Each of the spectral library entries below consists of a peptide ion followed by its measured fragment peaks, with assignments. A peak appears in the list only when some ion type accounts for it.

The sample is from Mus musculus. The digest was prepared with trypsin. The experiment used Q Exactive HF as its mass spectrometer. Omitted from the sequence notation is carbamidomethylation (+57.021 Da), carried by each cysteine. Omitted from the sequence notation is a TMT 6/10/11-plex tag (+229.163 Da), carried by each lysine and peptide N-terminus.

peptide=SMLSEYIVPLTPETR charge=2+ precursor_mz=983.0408
{136.076, 355} <immonium Y>
{175.119, 189} <y1>
{230.170, 999} <tag ion>
{276.167, 249} <y2>
{289.208, 90} <a1>
{317.203, 273} <b1>
{420.248, 101} <a2>
{448.243, 229} <b2>
{485.237, 117} <y4-17>
{502.263, 111} <y4>
{533.333, 73} <a3>
{561.327, 143} <b3>
{648.361, 106} <b4>
{749.405, 80} <a5>
{777.403, 302} <b5>
{813.448, 164} <y7>
{940.466, 303} <b6>
{1053.552, 143} <b7>
Estimated confidence: high

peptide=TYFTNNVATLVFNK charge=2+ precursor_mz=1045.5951
{120.081, 140} <immonium F>
{136.076, 107} <immonium Y>
{230.170, 999} <tag ion>
{303.223, 85} <a1>
{331.218, 182} <b1>
{376.276, 436} <y1>
{466.288, 73} <a2>
{490.320, 96} <y2>
{494.281, 180} <b2>
{613.354, 66} <a3>
{637.388, 151} <y3>
{641.350, 122} <b3>
{736.455, 47} <y4>
{742.396, 63} <b4>
{856.442, 88} <b5>
{942.489, 61} <a6>
{950.585, 39} <y6>
{970.485, 143} <b6>
{1021.619, 45} <y7>
{1069.551, 62} <b7>
{1140.585, 51} <b8>
{1241.639, 40} <b9>
Estimated confidence: very high